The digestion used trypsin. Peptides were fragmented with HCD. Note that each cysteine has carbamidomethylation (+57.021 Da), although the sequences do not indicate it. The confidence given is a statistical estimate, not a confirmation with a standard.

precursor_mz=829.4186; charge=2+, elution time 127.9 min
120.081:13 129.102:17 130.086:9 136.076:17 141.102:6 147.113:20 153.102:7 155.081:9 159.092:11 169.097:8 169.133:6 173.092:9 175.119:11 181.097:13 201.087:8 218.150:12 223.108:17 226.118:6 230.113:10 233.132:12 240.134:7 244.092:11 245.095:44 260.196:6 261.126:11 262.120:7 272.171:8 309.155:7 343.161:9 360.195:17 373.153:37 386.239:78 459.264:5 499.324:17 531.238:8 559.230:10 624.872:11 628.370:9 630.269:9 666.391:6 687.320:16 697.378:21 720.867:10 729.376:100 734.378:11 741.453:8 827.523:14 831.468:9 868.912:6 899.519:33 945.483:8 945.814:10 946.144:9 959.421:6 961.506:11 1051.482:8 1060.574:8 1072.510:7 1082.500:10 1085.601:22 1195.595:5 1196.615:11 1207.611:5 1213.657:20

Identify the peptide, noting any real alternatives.
AEPM[Oxidation]QWASLELPAAK, probability 0.99

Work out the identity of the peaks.
  147.11 y1+
  218.15 y2+
  386.24 y4+
  499.32 y5+
  628.37 y6+
  741.45 y7+
  899.52 y9+
  1085.60 y10+
  1213.66 y11+
  729.38 y13++
  201.09 b2+
  129.10 y1-H2O+
  130.09 y1-NH3+
  697.38 y13-CH4SO++
  720.87 y13-NH3++
  173.09 a2+
  141.10 internal PA-CO
  169.10 internal PA
  240.13 internal PAA
  245.10 internal PM[Oxidation]
  373.15 internal PM[Oxidation]Q
  559.23 internal PM[Oxidation]QW
  630.27 internal PM[Oxidation]QWA
  159.09 imm. W

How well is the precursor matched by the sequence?
We calculate m/z 829.4163, so the error is +2.7 ppm.